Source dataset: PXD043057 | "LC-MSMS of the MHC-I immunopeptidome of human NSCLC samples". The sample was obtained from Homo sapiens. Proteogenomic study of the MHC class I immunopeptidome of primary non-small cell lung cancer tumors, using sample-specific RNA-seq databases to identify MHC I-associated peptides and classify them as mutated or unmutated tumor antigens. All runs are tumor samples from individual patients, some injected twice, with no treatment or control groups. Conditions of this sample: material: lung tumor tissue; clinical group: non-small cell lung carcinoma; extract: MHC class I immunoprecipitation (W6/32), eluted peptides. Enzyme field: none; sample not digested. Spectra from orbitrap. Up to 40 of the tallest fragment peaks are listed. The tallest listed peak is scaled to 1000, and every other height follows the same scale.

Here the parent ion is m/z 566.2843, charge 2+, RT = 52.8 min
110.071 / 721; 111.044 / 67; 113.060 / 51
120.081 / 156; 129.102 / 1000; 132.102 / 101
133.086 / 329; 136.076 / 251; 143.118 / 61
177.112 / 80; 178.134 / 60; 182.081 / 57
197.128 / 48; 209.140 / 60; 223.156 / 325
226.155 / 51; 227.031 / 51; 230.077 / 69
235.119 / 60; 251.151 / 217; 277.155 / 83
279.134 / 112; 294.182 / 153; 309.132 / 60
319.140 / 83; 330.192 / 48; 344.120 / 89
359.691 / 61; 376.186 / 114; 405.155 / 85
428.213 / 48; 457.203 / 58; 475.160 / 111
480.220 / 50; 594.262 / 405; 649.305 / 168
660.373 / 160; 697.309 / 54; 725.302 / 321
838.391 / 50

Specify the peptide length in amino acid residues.
It contains 9 residues.

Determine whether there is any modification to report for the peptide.
No modification to report.

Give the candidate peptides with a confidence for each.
{"HINDNMLKF": "confident"}

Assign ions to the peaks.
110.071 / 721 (imm(H)); 111.044 / 67 (n/a); 113.060 / 51 (n/a)
120.081 / 156 (imm(F)); 129.102 / 1000 (n/a); 132.102 / 101 (n/a)
133.086 / 329 (n/a); 136.076 / 251 (n/a); 143.118 / 61 (n/a)
177.112 / 80 (n/a); 178.134 / 60 (n/a); 182.081 / 57 (n/a)
197.128 / 48 (n/a); 209.140 / 60 (n/a); 223.156 / 325 (a2+)
226.155 / 51 (n/a); 227.031 / 51 (n/a); 230.077 / 69 (int(ND))
235.119 / 60 (n/a); 251.151 / 217 (b2+); 277.155 / 83 (y2-NH3+)
279.134 / 112 (n/a); 294.182 / 153 (y2+); 309.132 / 60 (n/a)
319.140 / 83 (n/a); 330.192 / 48 (n/a); 344.120 / 89 (int(NDN))
359.691 / 61 (n/a); 376.186 / 114 (n/a); 405.155 / 85 (n/a)
428.213 / 48 (n/a); 457.203 / 58 (int(INDN)); 475.160 / 111 (int(NDNM))
480.220 / 50 (b4+); 594.262 / 405 (b5+); 649.305 / 168 (n/a)
660.373 / 160 (n/a); 697.309 / 54 (a6+); 725.302 / 321 (b6+)
838.391 / 50 (b7+)